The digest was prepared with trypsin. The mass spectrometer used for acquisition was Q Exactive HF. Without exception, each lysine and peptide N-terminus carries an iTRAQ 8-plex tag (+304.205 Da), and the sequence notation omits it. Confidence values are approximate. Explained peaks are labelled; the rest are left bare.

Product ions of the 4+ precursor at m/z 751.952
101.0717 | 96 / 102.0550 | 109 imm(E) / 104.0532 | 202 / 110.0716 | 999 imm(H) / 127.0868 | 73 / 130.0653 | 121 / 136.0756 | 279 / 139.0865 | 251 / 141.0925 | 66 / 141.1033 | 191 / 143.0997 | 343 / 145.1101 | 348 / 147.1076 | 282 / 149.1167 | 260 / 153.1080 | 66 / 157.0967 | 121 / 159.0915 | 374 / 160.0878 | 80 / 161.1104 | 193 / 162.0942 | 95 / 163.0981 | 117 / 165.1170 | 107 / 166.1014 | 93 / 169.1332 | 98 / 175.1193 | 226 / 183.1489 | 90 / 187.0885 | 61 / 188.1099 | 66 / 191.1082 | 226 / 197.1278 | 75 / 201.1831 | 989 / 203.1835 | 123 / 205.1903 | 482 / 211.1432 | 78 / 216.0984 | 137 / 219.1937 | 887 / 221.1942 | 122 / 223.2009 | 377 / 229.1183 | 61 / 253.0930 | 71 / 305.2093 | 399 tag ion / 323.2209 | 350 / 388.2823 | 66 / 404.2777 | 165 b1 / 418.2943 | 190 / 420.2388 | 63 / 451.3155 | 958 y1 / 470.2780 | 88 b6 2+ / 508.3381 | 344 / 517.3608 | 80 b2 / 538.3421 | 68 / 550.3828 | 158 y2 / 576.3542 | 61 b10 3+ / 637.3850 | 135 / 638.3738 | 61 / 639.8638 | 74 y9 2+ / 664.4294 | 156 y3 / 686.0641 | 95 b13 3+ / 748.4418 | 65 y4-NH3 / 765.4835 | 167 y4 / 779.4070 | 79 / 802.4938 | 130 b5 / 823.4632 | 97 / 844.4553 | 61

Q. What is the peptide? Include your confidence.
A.
1. VIGIDHIKELVDDAITNVK - 99%

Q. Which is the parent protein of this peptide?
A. Protein-L-isoaspartate O-methyltransferase (A0A3Q1GKV6), residues 148 to 166.

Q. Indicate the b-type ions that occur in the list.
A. b1, b2, b5, b6, b10 and b13.

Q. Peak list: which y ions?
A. y1, y2, y3, y4 and y9.